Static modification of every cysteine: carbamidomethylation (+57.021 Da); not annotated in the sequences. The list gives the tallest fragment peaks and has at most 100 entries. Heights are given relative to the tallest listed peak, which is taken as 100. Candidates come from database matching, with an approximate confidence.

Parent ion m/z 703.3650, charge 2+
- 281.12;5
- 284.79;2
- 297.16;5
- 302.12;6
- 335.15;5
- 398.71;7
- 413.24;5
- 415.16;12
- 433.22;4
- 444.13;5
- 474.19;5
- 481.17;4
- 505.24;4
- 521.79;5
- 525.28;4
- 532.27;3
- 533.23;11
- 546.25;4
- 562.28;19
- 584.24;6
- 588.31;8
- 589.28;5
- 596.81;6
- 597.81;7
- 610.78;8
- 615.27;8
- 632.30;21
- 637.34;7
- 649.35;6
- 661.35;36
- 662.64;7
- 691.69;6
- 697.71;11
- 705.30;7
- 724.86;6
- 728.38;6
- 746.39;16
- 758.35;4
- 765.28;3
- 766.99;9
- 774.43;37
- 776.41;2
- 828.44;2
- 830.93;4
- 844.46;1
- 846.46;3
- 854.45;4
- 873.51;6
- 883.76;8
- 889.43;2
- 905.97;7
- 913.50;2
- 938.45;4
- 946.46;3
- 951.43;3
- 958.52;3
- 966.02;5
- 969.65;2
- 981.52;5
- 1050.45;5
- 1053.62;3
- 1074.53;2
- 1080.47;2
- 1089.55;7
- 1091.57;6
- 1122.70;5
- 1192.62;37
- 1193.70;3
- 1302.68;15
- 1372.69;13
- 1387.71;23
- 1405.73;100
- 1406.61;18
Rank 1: NVTW[+31.9898]VIVNLCR - 90%
Mods: dioxidation on W4; Theoretical neutral mass: 1404.7184 Da; Error: -2.1 ppm; Bonds covered: 8 of 10; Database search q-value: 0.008; Protein: Importin subunit alpha-4 (Kpna3, O35344); Position in protein: 219-229; Species: Mus musculus; Neutral mass: 1404.715 Da; Stretches of unproven order: N1-V2, C10-R11
Peak identities:
y2 +CR 335.15
y4 +NL 562.28
y5 +V 661.35
y6 +I 774.43
y7 +V 873.51
y8 +W[+31.9898] 1091.57
y9 +T 1192.62
y9^2+ 596.81
b4 533.23
b5 +V 632.30
b7 +IV 844.46
b8 +N 958.52
y8-NH3 1074.53
y9-NH3^2+ 588.31
y10-H2O^2+ 637.34
b3-H2O 297.16
b5-NH3 615.27
b6-NH3 728.38
a4 505.24
precursor 1405.73

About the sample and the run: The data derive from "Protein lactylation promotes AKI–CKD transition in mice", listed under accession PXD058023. Species sampled: Mus musculus. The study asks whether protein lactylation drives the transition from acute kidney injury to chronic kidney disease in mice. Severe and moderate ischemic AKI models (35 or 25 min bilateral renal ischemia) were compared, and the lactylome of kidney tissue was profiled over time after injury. Sample details: material: kidney. The digest was prepared with trypsin. The mass spectrometer was timsTOF Pro. Processing: isotope clusters collapsed and converted to charge 1; other peaks left as measured.